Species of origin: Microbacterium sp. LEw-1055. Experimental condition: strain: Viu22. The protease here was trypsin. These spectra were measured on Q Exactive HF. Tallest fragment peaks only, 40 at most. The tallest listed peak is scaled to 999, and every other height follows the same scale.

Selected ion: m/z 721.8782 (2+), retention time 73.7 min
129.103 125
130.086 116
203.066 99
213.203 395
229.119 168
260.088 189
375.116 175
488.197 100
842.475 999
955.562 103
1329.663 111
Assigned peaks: 842.48: y8, 955.56: y9 +L, 1329.66: y13, 229.12: b2 +ID, 488.20: b5 +SGD, 203.07: int(DS), 260.09: int(DSG), 375.12: int(DSGD)
Sequence: IDSGDLPTVAAEVR [high]
PTMs: none
Error: +0.4 ppm
Intensity explained: 75%
Backbone bonds with an ion: 4 of 13
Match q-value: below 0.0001
Observed mass: 1441.742 Da
Residues whose order the peaks leave open: S3-D5, P7-R14